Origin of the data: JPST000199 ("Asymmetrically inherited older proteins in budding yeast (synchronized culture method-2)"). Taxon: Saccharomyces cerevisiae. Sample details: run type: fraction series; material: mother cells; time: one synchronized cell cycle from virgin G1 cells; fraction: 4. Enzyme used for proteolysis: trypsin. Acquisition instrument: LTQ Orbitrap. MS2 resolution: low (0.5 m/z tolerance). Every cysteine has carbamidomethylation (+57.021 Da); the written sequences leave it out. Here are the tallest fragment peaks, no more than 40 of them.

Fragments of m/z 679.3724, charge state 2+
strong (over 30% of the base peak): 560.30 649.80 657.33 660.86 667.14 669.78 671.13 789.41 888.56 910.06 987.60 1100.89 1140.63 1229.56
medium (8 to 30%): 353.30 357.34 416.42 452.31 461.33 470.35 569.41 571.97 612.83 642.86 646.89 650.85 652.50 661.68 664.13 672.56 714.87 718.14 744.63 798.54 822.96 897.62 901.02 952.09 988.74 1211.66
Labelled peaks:
| m/z | ion |
|---|---|
| 353.30 | b3-H2O |
| 452.31 | b4-H2O |
| 461.33 | y4 |
| 470.35 | b4 |
| 560.30 | y5 |
| 569.41 | b5 |
| 789.41 | y7 |
| 798.54 | b7 |
| 888.56 | y8 |
| 897.62 | b8 |
| 987.60 | y9 |
| 988.74 | y9 isotope |
| 1100.89 | y10 |
| 1140.63 | b10 |
| 1211.66 | b11 |
| 1229.56 | y11 |
ID: KEIVVNDVNEAK (very strong)
PTMs: none
Elemental formula: C58H100N16O21
Monoisotopic mass: 1356.7249 Da
Precursor mass error: +3.9 ppm
Cleavages seen: 9 of 11
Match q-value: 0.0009
Source protein: RuvB-like protein 1 (RVB1, Q03940)
Measured neutral mass: 1356.730 Da